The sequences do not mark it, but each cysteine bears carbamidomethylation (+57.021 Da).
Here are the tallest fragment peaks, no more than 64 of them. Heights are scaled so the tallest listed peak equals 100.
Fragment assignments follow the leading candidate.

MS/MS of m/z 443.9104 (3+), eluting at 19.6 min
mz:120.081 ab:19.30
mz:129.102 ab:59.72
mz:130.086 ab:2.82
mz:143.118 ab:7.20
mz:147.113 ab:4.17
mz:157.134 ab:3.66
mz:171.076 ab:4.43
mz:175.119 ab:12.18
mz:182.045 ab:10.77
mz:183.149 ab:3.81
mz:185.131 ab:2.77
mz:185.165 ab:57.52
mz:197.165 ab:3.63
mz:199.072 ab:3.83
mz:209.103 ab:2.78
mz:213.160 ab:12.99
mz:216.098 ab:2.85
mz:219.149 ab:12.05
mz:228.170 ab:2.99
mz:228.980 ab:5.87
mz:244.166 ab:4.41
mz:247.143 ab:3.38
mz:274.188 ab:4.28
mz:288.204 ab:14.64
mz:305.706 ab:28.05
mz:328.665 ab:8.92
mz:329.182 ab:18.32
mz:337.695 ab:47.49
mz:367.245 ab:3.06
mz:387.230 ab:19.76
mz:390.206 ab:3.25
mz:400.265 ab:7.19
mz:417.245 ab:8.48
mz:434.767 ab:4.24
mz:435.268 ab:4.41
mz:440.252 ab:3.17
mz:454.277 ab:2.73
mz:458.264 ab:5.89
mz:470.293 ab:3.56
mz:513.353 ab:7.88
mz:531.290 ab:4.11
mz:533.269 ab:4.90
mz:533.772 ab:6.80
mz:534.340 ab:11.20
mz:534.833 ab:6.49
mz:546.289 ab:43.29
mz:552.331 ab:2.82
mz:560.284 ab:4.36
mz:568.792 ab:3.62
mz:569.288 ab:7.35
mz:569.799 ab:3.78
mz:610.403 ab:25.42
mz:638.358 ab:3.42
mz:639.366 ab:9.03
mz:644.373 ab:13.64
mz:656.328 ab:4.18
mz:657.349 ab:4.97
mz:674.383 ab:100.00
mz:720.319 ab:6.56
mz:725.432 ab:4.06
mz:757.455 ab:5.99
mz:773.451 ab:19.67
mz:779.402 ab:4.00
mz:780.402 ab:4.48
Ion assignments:
y1+: 147.113
y2+: 244.166
y3+: 400.265
y4+: 513.353
y5+: 610.403
y5++: 305.706
y6+: 725.432
b6+: 720.319
y1-H2O+: 129.102
y1-NH3+: 130.086
b6-CH4SO+: 656.328
Likeliest peptide: EM[Oxidation]TKVDPIRPK
Match probability: 0.90
Close rivals: -
Calculated mass: 1328.7122 Da
Mass error: -2.1 ppm
Neutral mass: 1328.709 Da
Residues the ladder does not order: E1-V5

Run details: The sample: organism: Metallosphaera javensis; material: whole cells; treatment: none (host monoculture). Proteolytic enzyme: trypsin. The spectra come from Orbitrap Exploris 480, and fragmentation was by HCD.